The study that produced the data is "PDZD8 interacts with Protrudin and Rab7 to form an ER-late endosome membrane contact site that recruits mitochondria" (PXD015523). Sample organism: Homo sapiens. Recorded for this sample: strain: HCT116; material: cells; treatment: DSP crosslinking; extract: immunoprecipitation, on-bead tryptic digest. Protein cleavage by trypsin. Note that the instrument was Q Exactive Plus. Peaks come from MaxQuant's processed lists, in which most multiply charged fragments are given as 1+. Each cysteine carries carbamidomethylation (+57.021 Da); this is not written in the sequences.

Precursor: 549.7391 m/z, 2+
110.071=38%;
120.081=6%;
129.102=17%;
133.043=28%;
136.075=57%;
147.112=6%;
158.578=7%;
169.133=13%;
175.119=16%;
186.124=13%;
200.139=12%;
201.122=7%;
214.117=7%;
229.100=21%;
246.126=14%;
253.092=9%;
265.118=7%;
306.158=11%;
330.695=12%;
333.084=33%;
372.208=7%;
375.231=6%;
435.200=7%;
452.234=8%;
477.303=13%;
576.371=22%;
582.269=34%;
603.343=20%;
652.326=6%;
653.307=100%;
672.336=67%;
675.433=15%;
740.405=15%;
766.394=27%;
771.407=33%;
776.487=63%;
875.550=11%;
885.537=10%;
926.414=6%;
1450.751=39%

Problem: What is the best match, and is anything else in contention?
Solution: {"GDCLAFQ[+0.9840]MR": "99%"}

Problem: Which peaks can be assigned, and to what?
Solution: 120.081 -> Imm-F; 133.043 -> Imm-C(cam); 175.119 -> y1+; 306.158 -> y2+; 333.084 -> b3+; 435.200 -> y3+; 582.269 -> y4+; 653.307 -> y5+; 766.394 -> y6+; 926.414 -> y7+

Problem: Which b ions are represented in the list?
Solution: b3.

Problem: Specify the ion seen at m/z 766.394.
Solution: That's y6+ at m/z 766.394, in other words the last 6 residues (LAFQMR), charge 1+.

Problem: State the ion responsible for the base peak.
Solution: Ion: y5+. m/z: 653.307. Corresponds to the last 5 residues (AFQMR), charge 1+.